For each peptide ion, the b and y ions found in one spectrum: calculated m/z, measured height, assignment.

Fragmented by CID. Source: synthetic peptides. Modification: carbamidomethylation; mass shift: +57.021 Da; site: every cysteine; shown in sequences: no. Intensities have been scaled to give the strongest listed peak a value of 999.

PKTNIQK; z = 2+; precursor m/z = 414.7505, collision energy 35
147.11 [100] <y1>
226.15 [350] <b2>
275.17 [50] <y2>
277.67 [10] <b5++>
327.20 [50] <b3>
341.70 [20] <b6++>
366.22 [200] <y6++>
388.26 [60] <y3>
441.25 [30] <b4>
502.30 [90] <y4>
554.33 [100] <b5>
603.35 [999] <y5>
682.39 [230] <b6>
731.44 [170] <y6>

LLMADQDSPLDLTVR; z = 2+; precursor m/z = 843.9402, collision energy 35
274.19 [60] <y2>
358.22 [70] <b3>
375.24 [290] <y3>
429.25 [80] <b4>
488.32 [290] <y4>
544.28 [160] <b5>
572.30 [10] <y10++>
603.35 [290] <y5>
629.82 [80] <y11++>
665.34 [50] <y12++>
672.34 [140] <b6>
716.43 [40] <y6>
730.86 [849] <y13++>
787.37 [470] <b7>
813.48 [999] <y7>
874.40 [250] <b8>
900.51 [769] <y8>
971.45 [20] <b9>
1015.54 [609] <y9>
1084.53 [110] <b10>
1143.60 [380] <y10>
1199.56 [220] <b11>
1258.63 [529] <y11>
1312.65 [270] <b12>
1329.66 [390] <y12>
1413.69 [80] <b13>
1460.70 [100] <y13>
1512.76 [80] <b14>

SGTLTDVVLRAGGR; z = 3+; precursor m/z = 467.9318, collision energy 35
246.11 [20] <b3>
315.20 [10] <y6++>
359.19 [20] <b4>
360.20 [10] <y4>
414.26 [999] <y8++>
471.78 [30] <y9++>
522.30 [400] <y10++>
557.32 [20] <b11++>
578.84 [90] <y11++>
629.38 [60] <y6>

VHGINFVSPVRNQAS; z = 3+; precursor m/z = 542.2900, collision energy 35
177.09 [32] <y2>
237.13 [32] <b2>
334.68 [48] <b6++>
384.21 [757] <b7++>
386.21 [725] <y7++>
419.19 [193] <y4>
427.73 [789] <b8++>
429.73 [999] <y8++>
476.26 [81] <b9++>
479.26 [32] <y9++>
521.28 [48] <b5>
525.79 [97] <b10++>
575.29 [48] <y5>
603.84 [97] <b11++>
660.86 [48] <b12++>
666.36 [32] <y12++>
668.35 [387] <b6>
674.36 [32] <y6>
694.87 [32] <y13++>
724.89 [322] <b13++>
760.41 [741] <b14++>
767.42 [500] <b7>
771.41 [467] <y7>
854.45 [354] <b8>
858.44 [741] <y8>

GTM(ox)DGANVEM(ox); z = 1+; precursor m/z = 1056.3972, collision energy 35
394.16 [43] <y3>
508.21 [257] <y4>
549.20 [57] <b6>
579.24 [57] <y5>
636.27 [257] <y6>
663.24 [400] <b7>
751.29 [257] <y7>
762.31 [999] <b8>
891.35 [757] <b9>
898.33 [271] <y8>
999.38 [29] <y9>